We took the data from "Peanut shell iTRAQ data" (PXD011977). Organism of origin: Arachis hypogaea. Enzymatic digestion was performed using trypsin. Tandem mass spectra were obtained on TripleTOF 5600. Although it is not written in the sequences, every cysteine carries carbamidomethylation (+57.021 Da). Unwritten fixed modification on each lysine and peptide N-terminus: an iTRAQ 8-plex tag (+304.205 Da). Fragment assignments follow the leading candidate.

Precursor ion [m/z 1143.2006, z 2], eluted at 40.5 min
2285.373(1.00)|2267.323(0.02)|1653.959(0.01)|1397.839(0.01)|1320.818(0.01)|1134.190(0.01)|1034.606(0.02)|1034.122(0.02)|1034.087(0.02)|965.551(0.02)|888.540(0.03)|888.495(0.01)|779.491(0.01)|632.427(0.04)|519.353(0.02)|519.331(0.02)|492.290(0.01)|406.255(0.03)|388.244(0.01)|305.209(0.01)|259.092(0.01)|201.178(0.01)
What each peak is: {"492.290": "y4", "888.540": "y8", "1320.818": "y9", "1653.959": "y12", "406.255": "b1", "519.353": "b2", "632.427": "b3", "779.491": "b4", "965.551": "b6", "1397.839": "b7", "1134.190": "precursor-H2O²⁺", "2285.373": "precursor", "305.209": "cleaved tag"}
Peptide: TLLFGEKPVTVFGIR (very high, 99%)
PTMs: only the fixed ones; Monoisotopic mass: 2284.3768 Da; Precursor mass error: +4.3 ppm; Cleavages seen: 7 of 14; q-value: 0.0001; Residues the ladder does not order: G5-E6, P8-V11, F12-R15